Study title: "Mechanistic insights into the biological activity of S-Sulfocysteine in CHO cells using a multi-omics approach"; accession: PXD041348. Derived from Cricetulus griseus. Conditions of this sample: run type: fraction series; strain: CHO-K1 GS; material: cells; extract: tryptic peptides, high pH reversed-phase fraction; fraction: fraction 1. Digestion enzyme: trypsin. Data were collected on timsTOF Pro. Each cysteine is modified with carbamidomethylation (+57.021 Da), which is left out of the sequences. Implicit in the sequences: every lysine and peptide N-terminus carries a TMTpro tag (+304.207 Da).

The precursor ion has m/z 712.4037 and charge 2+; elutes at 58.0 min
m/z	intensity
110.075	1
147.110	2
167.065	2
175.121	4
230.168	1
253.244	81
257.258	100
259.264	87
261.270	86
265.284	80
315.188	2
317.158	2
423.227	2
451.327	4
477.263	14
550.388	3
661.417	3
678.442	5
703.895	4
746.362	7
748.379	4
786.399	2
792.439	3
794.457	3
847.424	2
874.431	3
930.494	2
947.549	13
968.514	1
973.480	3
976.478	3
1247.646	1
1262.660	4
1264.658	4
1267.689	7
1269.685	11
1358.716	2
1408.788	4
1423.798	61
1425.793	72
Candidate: GDPGDQVK, probability 90%
PTMs: only the fixed ones
Chemical formula: C49[13C]14H104N12[15N]4O20
Calculated mass: 1422.7964 Da
Mass error: -2.5 ppm
Matched intensity: 17%
Cleavages seen: 4 of 7
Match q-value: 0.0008
Stretches of unproven order: G1-D2, P3-D5
Fragment matches: prec+ at 1423.798; b2+ at 477.263; y6+ at 947.549; b5+ at 746.362; y3+ at 678.442; y1+ at 451.327; prec-NH3++ at 703.895; b6+ at 874.431; y2+ at 550.388; y3-NH3+ at 661.417; b7+ at 973.480